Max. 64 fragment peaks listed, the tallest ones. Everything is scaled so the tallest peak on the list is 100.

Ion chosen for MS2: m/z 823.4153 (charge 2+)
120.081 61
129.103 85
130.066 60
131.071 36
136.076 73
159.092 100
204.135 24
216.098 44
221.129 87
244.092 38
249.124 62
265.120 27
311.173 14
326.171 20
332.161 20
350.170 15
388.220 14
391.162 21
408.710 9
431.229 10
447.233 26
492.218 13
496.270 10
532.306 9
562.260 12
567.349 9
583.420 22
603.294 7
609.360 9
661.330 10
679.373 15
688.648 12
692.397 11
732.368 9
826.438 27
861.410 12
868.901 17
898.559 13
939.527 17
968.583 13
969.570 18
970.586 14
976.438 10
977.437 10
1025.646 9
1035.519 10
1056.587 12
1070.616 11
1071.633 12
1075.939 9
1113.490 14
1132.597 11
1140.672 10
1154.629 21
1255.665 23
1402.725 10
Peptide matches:
#1 NEFTNTLFFNTLGK (99%)
PTMs: none | Elemental formula: C76H112N18O23 | Calculated monoisotopic mass: 1644.8148 Da | Share of listed intensity explained: 31% | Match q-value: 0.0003 | Source protein: Phosphoinositide-binding protein, putative (PF3D7_0720700, Q8IBP4) | Protein's organism: Plasmodium falciparum | Neutral mass: 1644.816 Da | Order taken from the database: N1-E2, N5-T6, N10-L12, G13-K14
Matched peaks: [(204.135, "y2"), (532.306, "y5"), (679.373, "y6"), (826.438, "y7"), (939.527, "y8"), (1154.629, "y10"), (1255.665, "y11"), (1402.725, "y12"), (244.092, "b2"), (391.162, "b3"), (492.218, "b4"), (129.103, "y1-18"), (216.098, "a2"), (120.081, "imm. F")]

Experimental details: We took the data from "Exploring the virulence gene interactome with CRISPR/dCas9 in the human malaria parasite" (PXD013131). Sample from Plasmodium falciparum 3D7. The sample: strain: 3D7. Proteolysis was carried out with trypsin. Note that the data were acquired on Q Exactive HF-X with HCD fragmentation.